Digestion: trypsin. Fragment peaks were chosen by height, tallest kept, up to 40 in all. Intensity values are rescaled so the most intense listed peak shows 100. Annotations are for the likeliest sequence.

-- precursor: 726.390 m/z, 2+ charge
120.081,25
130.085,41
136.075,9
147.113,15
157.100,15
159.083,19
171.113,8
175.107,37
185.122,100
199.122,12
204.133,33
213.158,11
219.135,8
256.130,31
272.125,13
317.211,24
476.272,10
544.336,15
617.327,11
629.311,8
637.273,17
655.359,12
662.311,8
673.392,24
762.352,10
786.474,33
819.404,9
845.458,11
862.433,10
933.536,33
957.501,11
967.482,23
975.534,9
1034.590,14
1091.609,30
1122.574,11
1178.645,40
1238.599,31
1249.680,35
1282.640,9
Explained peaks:
120.08 imm(F)
130.09 y1-NH3
147.11 y1
171.11 int. IG
175.11 a2
204.13 y2
256.13 b3-H2O
544.34 y5
673.39 y6
786.47 y7
933.54 y8
1034.59 y9
1091.61 y10
1178.65 y11
1249.68 y12
Ranked matches: {"TTASGTFLENIIGK": "confident"}
PTMs: none
Calculated mass: 1450.7668 Da
Cleavages seen: 10 of 13
Residues whose order the peaks leave open: N10-I12